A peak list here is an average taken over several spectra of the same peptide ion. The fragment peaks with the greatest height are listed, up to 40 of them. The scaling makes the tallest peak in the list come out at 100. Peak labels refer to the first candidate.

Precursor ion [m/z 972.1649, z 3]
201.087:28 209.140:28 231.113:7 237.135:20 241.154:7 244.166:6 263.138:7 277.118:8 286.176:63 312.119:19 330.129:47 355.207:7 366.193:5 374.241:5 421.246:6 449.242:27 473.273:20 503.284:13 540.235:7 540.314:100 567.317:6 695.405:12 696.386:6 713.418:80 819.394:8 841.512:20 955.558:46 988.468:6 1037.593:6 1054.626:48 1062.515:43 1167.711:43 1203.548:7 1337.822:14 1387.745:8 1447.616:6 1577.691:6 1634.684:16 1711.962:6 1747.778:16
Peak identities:
ion	m/z
y_3	374.241
y_4	503.284
y_6	713.418
y_7	841.512
y_8	955.558
y_9	1054.626
y_10	1167.711
y_12	1337.822
y_16	1711.962
b_3	286.176
b_4	449.242
b_8	988.468
b_10	1203.548
b_14	1577.691
b_15	1634.684
b_16	1747.778
y_6-H2O	695.405
y_6-NH3	696.386
y_9-NH3	1037.593
a_4	421.246
int VY	263.138
int PLENL	567.317
Shortlist: {"SVVYIC(+57.02)EHNTN(+0.98)GAMGIIVNKPLENLK": "probable, 95%"}
Modifications: carbamidomethylation on C6 and deamidation on N11
Chemical formula: C127H208N34O40S2
From protein: UPF0301 protein YqgE (yqgE, P0A8W5)
Residues: 22-47

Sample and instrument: The analysed material came from Escherichia coli. Dissociation method: HCD.